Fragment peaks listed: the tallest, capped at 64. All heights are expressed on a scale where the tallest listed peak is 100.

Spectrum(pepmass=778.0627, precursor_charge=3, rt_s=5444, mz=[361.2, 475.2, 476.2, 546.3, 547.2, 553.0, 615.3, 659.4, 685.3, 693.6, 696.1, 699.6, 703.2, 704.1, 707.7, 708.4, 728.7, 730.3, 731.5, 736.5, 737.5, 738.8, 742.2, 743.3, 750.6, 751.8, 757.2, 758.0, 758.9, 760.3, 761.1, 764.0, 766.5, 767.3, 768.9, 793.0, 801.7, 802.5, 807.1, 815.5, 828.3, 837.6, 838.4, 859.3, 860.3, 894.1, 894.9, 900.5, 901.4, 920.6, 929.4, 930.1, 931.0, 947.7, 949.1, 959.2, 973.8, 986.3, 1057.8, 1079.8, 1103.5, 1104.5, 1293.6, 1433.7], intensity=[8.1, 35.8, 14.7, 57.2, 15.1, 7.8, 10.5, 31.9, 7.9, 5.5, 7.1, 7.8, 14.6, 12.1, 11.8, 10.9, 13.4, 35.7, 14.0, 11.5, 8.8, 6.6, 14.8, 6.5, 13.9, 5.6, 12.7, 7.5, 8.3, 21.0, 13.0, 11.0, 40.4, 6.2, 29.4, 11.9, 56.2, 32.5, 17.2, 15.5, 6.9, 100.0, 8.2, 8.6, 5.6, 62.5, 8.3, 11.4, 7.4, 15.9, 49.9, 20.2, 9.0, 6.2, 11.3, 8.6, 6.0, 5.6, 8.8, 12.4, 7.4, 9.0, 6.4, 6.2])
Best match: AFSGLGGLGVDEPTMVAALANWR, probability 0.99
Molecular formula: C104H162N28O31S; Precursor error: -0.8 ppm; Share of listed intensity explained: 62%; Bonds covered: 12 of 22; Order not fixed by the main ion series: A1-F2, S3-L8, D11-E12, P13-V16
Explained peaks:
361.2 y2 +WR
475.2 y3 +N
546.3 y4 +A
659.4 y5 +L
730.3 y6 +A
615.3 y11^2
815.5 y15^2
1057.8 y21^2
703.2 b8
760.3 b9 +G
859.3 b10 +V
1103.5 b12 +DE
766.5 b16^2
801.7 b17^2 +A
837.6 b18^2 +A
894.1 b19^2 +L
986.3 b21^2 +AN
1079.8 b22^2 +W
685.3 b8-18
793.0 b17-18^2
828.3 b18-18^2
900.5 y8 or y17^2
920.6 b20-18^2 or y18-17^2
929.4 b20^2 or y18^2
547.2 y4 iso1
731.5 y6 iso1
860.3 b10 iso1

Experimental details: Digestion protease: trypsin. These are CID spectra. MS2 resolution: low (0.5 m/z tolerance).